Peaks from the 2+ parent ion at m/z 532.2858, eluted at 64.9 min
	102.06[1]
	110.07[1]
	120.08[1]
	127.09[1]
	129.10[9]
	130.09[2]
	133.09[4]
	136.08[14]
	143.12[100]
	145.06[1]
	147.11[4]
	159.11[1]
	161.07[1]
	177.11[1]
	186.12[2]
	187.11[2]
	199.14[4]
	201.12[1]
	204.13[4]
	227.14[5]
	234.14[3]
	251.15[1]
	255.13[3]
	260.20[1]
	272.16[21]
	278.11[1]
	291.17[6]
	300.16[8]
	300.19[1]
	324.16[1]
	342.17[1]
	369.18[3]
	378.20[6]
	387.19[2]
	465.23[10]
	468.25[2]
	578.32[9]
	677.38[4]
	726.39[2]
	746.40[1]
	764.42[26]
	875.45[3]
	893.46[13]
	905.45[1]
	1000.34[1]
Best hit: [Carbamidomethyl]-IESVLSSSGK (fairly confident)
Modified residues: carbamidomethylation on the N-terminus
Formula: C44H78N12O18
Calculated monoisotopic mass: 1062.5557 Da
Mass error: +1.3 ppm
Cleavages seen: 9 of 9
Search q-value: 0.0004
Protein: Ganglioside GM2 activator (GM2A, P17900)
Location: 170-179
Precursor neutral mass: 1062.557 Da
Fragment assignments:
147.11,y1
204.13,y2
291.17,y3
378.20,y4
465.23,y5
578.32,y6
677.38,y7
764.42,y8
893.46,y9
300.16,b2
387.19,b3
129.10,y1-H2O
130.09,y1-NH3
186.12,y2-H2O
187.11,y2-NH3
746.40,y8-H2O
875.45,y9-H2O
369.18,b3-H2O
468.25,b4-H2O
143.12,a1
272.16,a2
145.06,int. SG
201.12,int. LS
300.19,int. SVL
102.06,Imm-E

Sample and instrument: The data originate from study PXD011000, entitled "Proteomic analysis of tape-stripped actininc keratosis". Sample species: Homo sapiens. Sample details: material: skin stratum corneum (tape strip); clinical group: normal skin. The protease used was trypsin. The fragmentation method was HCD, and the measurements were made on Q Exactive.